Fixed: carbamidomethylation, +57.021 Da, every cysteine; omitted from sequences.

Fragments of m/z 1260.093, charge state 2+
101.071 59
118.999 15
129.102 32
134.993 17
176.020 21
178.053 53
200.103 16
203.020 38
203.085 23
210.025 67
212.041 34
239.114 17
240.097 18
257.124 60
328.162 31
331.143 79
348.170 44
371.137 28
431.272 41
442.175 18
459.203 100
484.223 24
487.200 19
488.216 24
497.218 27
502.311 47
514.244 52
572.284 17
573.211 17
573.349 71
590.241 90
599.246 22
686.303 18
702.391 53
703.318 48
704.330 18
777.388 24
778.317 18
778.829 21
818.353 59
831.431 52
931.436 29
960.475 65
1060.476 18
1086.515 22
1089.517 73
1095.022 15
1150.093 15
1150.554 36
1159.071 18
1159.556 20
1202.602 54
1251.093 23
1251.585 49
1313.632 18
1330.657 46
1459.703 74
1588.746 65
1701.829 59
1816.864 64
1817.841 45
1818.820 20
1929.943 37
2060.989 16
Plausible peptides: {"MAQQMLDLEEQLEEEEAARQK": 0.99}
Share of listed intensity explained: 68%
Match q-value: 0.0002
Protein: Myosin-11 (Myh11, O08638)
Measured neutral mass: 2518.171 Da
Fragment matches: 101.071 (imm Q); 129.102 (y1-H2O); 200.103 (internal AQ); 203.085 (b2); 257.124 (internal QQ); 328.162 (internal AQQ); 331.143 (b3); 431.272 (y3); 442.175 (b4-NH3); 459.203 (b4); 487.200 (internal DLEE); 488.216 (internal QMLD); 502.311 (y4); 573.211 (b5-NH3); 573.349 (y5); 590.241 (b5); 686.303 (b6-NH3); 702.391 (y6); 818.353 (b7); 831.431 (y7); 931.436 (b8); 960.475 (y8); 1060.476 (b9); 1086.515 (y18-NH3++); 1089.517 (y9); 1095.022 (y18++); 1202.602 (y10); 1251.093 (precursor-H2O++); 1251.585 (precursor-NH3++); 1313.632 (y11-NH3); 1330.657 (y11); 1459.703 (y12); 1588.746 (y13); 1701.829 (y14); 1816.864 (y15); 1929.943 (y16); 2060.989 (y17)

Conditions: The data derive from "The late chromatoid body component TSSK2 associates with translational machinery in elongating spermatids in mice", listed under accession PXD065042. This one is from Mus musculus. Experimental condition: strain: C57BL/6; material: testis lysate; treatment: anti-TSSK2 immunoprecipitation; extract: co-immunoprecipitation on Protein G beads. The protease here was trypsin. Fragmentation: HCD; instrument: Q Exactive HF.